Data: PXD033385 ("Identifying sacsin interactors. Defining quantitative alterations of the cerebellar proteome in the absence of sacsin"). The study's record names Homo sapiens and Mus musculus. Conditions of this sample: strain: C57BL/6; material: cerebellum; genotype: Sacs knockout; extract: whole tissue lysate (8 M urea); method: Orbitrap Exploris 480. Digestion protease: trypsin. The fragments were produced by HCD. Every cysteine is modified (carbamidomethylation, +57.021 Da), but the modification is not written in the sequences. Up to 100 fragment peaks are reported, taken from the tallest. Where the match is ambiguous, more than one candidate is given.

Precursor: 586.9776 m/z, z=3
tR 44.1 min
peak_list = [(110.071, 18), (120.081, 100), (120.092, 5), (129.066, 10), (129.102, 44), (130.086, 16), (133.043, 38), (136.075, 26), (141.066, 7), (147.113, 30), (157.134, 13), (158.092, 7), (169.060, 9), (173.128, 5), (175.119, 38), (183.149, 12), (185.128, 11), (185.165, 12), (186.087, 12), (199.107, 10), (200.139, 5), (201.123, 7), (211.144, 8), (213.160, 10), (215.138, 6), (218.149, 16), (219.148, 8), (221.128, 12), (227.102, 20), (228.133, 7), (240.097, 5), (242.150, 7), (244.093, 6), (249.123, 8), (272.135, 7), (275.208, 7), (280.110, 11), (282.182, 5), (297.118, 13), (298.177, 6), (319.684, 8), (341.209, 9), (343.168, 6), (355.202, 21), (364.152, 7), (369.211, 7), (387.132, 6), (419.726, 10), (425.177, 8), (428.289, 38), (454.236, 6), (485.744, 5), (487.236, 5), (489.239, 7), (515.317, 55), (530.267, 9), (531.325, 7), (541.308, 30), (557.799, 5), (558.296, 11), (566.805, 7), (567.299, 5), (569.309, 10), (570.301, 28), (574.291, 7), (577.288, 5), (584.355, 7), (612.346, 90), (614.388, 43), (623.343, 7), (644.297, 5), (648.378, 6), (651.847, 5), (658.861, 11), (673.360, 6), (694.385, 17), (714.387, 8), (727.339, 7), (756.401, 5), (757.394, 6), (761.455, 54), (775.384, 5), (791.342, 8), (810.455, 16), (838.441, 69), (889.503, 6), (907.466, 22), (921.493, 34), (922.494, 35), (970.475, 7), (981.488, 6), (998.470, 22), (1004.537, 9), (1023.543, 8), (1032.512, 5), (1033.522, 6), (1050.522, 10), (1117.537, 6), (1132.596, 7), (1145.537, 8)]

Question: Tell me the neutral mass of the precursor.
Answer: 1757.911 Da, found by subtracting 1.00728 from the m/z and multiplying the difference by 3.

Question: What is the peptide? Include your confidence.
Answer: LVRGDAPECFVSPLAK
Confidence in the match: 99%
Alternative assignments: none close

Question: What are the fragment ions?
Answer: 120.08: imm. F | 612.35: b6 | 838.44: b8 | 515.32: y5 | 761.46: y7 | 129.10: y1-H2O | 614.39: y6 | 133.04: imm. C(cam) | 428.29: y4 | 922.49: y8 M+1 | 921.49: y8 | 147.11: y1 | 541.31: b5 | 998.47: b9 | 355.20: b7^2 | 227.10: internal PE | 130.09: y1-NH3 | 218.15: y2 | 157.13: internal LA-CO | 185.17: a2 | 183.15: internal PL-CO | 185.13: internal LA | 419.73: b8^2 | 199.11: internal PE-CO | 213.16: b2 | 1050.52: y9 | 1145.54: b10 | 211.14: internal PL | 970.48: a9 | 574.29: y10^2 | 201.12: y2-NH3 | 369.21: internal SPLA | 1117.54: a10 | 298.18: internal SPL | 387.13: internal PEC | 1033.52: y9-H2O M+1 | 244.09: internal GDA | 1032.51: y9-H2O | 282.18: internal PLA | 200.14: y2-H2O

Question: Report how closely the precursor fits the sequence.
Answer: Referenced to the computed m/z of 586.9784, the error is -1.4 ppm.

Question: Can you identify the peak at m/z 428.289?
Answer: m/z 428.289 corresponds to y4, i.e. the last 4 residues (PLAK), charge 1+.